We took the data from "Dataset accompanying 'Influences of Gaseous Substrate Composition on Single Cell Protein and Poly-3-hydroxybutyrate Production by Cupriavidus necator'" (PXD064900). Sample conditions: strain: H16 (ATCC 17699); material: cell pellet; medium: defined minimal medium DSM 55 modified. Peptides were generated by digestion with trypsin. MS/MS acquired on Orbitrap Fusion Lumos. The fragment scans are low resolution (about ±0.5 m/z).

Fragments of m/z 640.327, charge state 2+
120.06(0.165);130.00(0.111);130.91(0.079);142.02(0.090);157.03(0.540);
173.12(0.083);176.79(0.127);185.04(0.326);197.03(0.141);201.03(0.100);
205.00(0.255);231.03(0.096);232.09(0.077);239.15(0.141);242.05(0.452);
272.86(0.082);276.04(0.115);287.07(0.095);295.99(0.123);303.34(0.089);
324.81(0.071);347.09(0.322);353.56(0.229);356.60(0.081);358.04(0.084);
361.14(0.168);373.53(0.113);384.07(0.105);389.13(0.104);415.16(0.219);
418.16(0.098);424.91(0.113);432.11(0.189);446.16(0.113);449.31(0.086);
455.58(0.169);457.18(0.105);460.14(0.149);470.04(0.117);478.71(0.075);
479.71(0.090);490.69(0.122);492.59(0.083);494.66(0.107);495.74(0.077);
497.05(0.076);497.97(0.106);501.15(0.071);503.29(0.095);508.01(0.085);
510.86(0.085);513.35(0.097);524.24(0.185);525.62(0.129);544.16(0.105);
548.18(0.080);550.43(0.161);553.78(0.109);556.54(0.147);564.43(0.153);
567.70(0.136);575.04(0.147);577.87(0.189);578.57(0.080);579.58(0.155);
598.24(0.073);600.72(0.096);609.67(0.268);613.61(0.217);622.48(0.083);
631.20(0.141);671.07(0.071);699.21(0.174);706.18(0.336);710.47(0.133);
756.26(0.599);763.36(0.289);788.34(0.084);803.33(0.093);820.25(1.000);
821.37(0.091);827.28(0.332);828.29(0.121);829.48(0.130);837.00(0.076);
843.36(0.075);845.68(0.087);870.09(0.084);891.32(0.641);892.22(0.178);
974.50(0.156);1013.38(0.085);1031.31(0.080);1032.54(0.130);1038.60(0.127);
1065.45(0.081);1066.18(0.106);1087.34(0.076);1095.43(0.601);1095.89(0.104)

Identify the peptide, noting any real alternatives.
- AIGFAGGPTSVM(ox)R: 99%

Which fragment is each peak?
ion	m/z
y(8)	820.25
y(9)	891.32
y(11)	1095.43
a(2) or y(1)-H2O	157.03
b(3)	242.05
y(6)	706.18
b(2)	185.04
y(7)	763.36
y(6)++	353.56
y(9) M+1	892.22
a(4)	361.14
immonium F	120.06
b(5)	460.14
precursor-H2O++	631.20
y(9)++	446.16
b(4)	389.13
y(8)-NH3	803.33
y(8) M+1	821.37
y(11)++	548.18
b(12)-H2O	1087.34

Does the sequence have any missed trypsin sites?
None.

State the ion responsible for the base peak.
It is y(8) at m/z 820.25: the last 8 residues (GGPTSVMR), charge 1+.

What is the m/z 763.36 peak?
At m/z 763.36: y(7), corresponding to the last 7 residues (GPTSVMR), charge 1+.

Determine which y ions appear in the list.
y6, y7, y8, y9 and y11.